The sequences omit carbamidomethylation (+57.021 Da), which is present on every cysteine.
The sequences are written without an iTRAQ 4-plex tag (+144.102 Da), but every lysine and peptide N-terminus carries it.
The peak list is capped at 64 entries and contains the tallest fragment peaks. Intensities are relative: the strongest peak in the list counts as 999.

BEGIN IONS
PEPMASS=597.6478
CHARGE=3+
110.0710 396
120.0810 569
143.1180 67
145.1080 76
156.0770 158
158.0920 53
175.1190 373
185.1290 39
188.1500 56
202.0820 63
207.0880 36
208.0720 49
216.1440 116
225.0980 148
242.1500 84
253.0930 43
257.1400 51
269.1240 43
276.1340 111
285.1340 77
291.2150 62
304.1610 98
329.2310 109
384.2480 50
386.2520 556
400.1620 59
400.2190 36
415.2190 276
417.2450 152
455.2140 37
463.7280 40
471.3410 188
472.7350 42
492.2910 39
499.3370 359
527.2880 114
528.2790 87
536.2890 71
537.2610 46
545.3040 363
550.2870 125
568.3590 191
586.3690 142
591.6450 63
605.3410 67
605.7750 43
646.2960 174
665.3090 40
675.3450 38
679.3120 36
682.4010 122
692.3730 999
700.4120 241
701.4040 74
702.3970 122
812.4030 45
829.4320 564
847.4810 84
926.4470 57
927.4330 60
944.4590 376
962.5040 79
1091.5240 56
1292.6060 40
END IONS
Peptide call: ALGISNFN(deam)HFQIER [firm]
Chemical formula: C78[13C]3H123N22[15N]O23; Theoretical neutral mass: 1789.9233 Da; Precursor error: -1.0 ppm; Share of listed intensity explained: 86%; Bond coverage: 13 of 13; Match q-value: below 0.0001; Species: Mus musculus; Order not fixed by the main ion series: none
Annotated peaks: 692.3730 (y5) | 120.0810 (Imm-F) | 829.4320 (y6) | 386.2520 (b3) | 110.0710 (Imm-H) | 944.4590 (y7) | 175.1190 (y1) | 545.3040 (y4) | 499.3370 (b4) | 415.2190 (y6 2+) | 700.4120 (b6) | 568.3590 (b5-H2O) | 471.3410 (a4) | 417.2450 (y3) | 225.0980 (internal N(deam)H-CO) | 586.3690 (b5) | 550.2870 (b9 2+) | 682.4010 (b6-H2O) | 216.1440 (b1) | 276.1340 (internal FQ) | 329.2310 (b2) | 304.1610 (y2) | 528.2790 (y4-NH3) | 847.4810 (b7) | 242.1500 (internal QI) | 962.5040 (b8) | 285.1340 (internal HF) | 145.1080 (intact tag) | 202.0820 (internal SN) | 591.6450 (p-H2O 3+) | 927.4330 (y7-NH3) | 400.1620 (internal FN(deam)H) | 926.4470 (y7-H2O) | 1091.5240 (y8) | 188.1500 (a1) | 158.0920 (y1-NH3) | 257.1400 (internal HF-CO) | 537.2610 (y8-H2O 2+) | 812.4030 (y6-NH3) | 253.0930 (internal N(deam)H) | 472.7350 (y7 2+) | 1292.6060 (y10) | 463.7280 (y7-H2O 2+) | 675.3450 (y5-NH3) | 400.2190 (y3-NH3)

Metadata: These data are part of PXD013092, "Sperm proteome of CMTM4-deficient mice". Sample origin: Mus musculus. Experimental condition: material: sperm; itraq mix: Cmtm4 knockout and wild type. The protein sample was treated with trypsin for digestion. Instrument = Q Exactive.